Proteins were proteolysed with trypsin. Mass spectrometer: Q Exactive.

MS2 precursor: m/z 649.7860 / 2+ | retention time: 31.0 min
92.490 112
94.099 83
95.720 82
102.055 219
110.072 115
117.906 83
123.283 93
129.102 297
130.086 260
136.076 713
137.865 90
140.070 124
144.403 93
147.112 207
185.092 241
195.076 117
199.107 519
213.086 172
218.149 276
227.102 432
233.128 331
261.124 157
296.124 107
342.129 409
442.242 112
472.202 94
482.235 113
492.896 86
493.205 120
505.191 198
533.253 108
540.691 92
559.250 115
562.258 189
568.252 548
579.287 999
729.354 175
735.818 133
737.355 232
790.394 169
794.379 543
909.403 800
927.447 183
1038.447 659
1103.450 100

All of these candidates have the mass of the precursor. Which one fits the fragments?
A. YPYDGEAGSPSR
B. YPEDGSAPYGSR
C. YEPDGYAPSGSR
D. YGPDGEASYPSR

Option B. b and y ions matched in the spectrum: 3 for A, 9 for B, 5 for C and 1 for D.

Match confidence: very high, 99%
Peak annotations:
y4	482.235
y5	579.287
y7	737.355
y8	794.379
y9	909.403
y10	1038.447
y11²⁺	568.252
b2	261.124
b4	505.191
y5-NH3	562.258
y11-H2O²⁺	559.250
a2	233.128
int PE-CO	199.107
int PE	227.102
int PED	342.129
immonium E	102.055
immonium Y	136.076